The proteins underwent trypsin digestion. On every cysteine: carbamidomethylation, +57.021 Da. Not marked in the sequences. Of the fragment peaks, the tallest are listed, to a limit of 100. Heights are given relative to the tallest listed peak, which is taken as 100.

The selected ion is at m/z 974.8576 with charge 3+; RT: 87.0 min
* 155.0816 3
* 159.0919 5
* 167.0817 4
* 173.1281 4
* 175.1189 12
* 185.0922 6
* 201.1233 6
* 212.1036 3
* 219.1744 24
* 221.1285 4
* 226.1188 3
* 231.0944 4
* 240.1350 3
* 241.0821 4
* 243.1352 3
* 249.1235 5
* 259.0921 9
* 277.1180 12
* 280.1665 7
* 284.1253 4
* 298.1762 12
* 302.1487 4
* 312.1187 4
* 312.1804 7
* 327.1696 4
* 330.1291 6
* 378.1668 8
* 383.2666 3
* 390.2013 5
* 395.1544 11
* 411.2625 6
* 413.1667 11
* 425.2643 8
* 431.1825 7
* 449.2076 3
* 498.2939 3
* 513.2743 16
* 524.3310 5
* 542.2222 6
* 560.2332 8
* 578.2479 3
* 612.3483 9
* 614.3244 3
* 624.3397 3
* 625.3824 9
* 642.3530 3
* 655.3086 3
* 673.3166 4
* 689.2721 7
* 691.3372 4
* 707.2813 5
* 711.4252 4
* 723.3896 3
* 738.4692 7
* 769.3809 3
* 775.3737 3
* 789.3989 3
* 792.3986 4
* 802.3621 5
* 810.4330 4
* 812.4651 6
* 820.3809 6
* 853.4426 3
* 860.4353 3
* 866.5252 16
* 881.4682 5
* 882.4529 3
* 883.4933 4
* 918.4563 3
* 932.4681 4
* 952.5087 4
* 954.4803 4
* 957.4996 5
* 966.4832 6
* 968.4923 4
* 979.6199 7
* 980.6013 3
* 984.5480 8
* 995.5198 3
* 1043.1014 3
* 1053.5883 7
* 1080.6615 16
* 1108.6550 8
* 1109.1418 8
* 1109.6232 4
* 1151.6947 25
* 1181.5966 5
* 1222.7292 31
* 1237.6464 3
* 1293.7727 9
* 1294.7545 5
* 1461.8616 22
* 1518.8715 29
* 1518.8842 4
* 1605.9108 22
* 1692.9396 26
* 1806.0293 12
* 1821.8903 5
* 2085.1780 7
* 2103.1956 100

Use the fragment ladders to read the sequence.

The precursor is at m/z 974.8576, its charge is 3+, and its neutral mass is 2921.551 Da.

y ladder from the C-terminus, baseline water + proton = 19.018:
y1 175.1189: +156.1011 = R
y2 312.1804: +137.0615 = H
y3 425.2643: +113.0839 = L/I
y4 524.3310: +99.0667 = V
y5 625.3824: +101.0514 = T
y6 738.4692: +113.0868 = L/I
y7 866.5252: +128.0560 = Q
y8 979.6199: +113.0947 = L/I
y9 1080.6615: +101.0416 = T
y10 1151.6947: +71.0332 = A
y11 1222.7292: +71.0345 = A
y12 1293.7727: +71.0435 = A
y14 1461.8616: +168.0889 = possibly A + P
y15 1518.8715: +57.0099 = G
y16 1605.9108: +87.0393 = S
y17 1692.9396: +87.0288 = S
y18 1806.0293: +113.0897 = L/I
y? 2103.1956: +297.1663 = unidentified residues
From the end of the y ladder to the whole peptide (MH+): 819.36 = unidentified residues

Beginning at a proton (1.007), read the b ions from the N-terminus:
b2 259.0921: +258.0848 = a mass that would fit E + E
b3 330.1291: +71.0370 = A
b4 431.1825: +101.0534 = T
b5 578.2479: +147.0654 = F
b6 707.2813: +129.0334 = E
b7 820.3809: +113.0996 = L/I

Reading, N- to C-terminus: (258.0848 Da)ATFEL(297.1663 Da)LSSG(168.0889 Da)AAATLQLTVLHR (unresolved stretches are given as masses). L is written for L/I.

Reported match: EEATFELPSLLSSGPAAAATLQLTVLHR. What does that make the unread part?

The gap of 258.0848 is EE, calculated 258.085.
The gap of 297.1663 is PSL, calculated 297.169.
The gap of 168.0889 is PA, calculated 168.090.
Peptide mass: 2921.550 Da (calculated).

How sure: 0.99
Ions assigned:
int GP: 155.0816
int PS-H2O: 167.0817
int SL-CO: 173.1281
y1: 175.1189
int PS: 185.0922
int SL: 201.1233
int TF-CO: 221.1285
int GPA: 226.1188
a2: 231.0944
int PAA: 240.1350
b2-H2O: 241.0821
int EL: 243.1352
int TF: 249.1235
b2: 259.0921
int FE: 277.1180
int LPS-H2O: 280.1665
int LPS: 298.1762
b3-H2O: 312.1187
y2: 312.1804
b3: 330.1291
int TFE: 378.1668
int FEL: 390.2013
int LPSL: 411.2625
b4-H2O: 413.1667
y3: 425.2643
b4: 431.1825
int EATF: 449.2076
int PSLLS: 498.2939
y4: 524.3310
b5-H2O: 560.2332
b5: 578.2479
y5: 625.3824
b6-H2O: 689.2721
b6: 707.2813
y6: 738.4692
b7-H2O: 802.3621
b7: 820.3809
y7: 866.5252
y8: 979.6199
y21-H2O(2+): 1043.1014
y9: 1080.6615
y22(2+): 1108.6550
y10: 1151.6947
y11: 1222.7292
y12: 1293.7727
y14: 1461.8616
y15: 1518.8715
y16: 1605.9108
y17: 1692.9396
y18: 1806.0293
y21-H2O: 2085.1780
y21: 2103.1956